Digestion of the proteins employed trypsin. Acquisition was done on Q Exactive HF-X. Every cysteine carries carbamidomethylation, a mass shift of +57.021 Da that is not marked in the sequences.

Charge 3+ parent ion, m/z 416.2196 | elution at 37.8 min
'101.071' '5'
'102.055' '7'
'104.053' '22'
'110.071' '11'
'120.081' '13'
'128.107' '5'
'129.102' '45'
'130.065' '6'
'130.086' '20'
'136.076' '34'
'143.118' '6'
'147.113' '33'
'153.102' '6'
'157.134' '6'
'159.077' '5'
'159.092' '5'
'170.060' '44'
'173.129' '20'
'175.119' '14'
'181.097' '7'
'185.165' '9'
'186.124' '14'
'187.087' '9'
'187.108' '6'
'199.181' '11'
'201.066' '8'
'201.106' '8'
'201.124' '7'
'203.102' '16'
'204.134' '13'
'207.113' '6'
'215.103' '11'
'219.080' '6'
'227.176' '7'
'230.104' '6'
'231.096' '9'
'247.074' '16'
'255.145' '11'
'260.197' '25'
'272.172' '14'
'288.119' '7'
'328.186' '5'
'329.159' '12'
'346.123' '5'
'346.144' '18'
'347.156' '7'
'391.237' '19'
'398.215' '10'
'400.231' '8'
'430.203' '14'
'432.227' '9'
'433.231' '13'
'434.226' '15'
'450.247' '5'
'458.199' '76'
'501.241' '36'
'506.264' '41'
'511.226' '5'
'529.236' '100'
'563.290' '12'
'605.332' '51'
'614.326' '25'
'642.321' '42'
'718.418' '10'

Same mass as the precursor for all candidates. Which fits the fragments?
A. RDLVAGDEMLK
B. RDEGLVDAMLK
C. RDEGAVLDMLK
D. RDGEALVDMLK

Choice D, RDGEALVDMLK. The b and y ion matches total 3 for A, 4 for B, 7 for C and 10 for D.

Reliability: almost certain
Matched peaks: 529.236 = b5, 458.199 = b4, 605.332 = y5, 129.102 = y1-H2O, 642.321 = b6, 506.264 = y4, 501.241 = a5, 147.113 = y1, 260.197 = y2, 614.326 = a6, 104.053 = immonium M, 130.086 = y1-NH3, 391.237 = y3, 346.144 = internal VDM, 247.074 = internal DM, 430.203 = a4, 329.159 = b3, 215.103 = internal VD, 718.418 = y6, 102.055 = immonium E, 219.080 = internal DM-CO, 187.108 = internal VD-CO, 328.186 = internal LVD, 511.226 = b5-H2O